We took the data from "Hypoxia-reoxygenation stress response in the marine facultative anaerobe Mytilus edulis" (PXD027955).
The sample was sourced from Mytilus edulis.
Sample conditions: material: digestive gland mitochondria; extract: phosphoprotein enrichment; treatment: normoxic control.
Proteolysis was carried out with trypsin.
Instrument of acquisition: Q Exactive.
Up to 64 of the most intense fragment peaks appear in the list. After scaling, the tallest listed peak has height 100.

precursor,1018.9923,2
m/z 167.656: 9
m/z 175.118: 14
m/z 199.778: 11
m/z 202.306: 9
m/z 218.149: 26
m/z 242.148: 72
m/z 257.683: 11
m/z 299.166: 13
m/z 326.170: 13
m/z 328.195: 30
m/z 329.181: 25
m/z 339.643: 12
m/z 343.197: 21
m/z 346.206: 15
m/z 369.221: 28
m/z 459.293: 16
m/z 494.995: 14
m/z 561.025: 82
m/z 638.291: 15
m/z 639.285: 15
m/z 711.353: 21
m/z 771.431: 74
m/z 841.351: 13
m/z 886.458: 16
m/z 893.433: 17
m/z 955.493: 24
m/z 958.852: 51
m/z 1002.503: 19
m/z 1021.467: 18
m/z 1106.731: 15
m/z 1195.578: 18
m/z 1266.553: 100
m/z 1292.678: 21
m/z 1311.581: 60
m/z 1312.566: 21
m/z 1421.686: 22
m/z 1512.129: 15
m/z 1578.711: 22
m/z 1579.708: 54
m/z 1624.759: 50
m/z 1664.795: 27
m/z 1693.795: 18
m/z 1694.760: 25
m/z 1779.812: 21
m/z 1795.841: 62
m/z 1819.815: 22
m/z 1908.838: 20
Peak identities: 1266.553: b11; 771.431: y7; 242.148: b2; 1795.841: y16; 328.195: y3-H2O; 218.149: y2; 329.181: y3-NH3; 1694.760: y15; 1578.711: b14; 1819.815: b16; 1421.686: y12; 343.197: b3; 711.353: y12++; 886.458: y8; 459.293: y4; 346.206: y3; 326.170: b3-NH3
Putative peptide: LQTASDESYRDPTNLQAK (prob. 99%)
Chemical formula: C85H137N25O33
Precursor mass error: -5.4 ppm
Matched intensity: 45%
Bond coverage: 8 of 17
Source protein: SPTA (MEDL_68691, A0A8S3VPY6)
Residues: 98-115
Residues whose order the peaks leave open: L1-Q2, A4-D6, E7-R10, P12-N14, A17-K18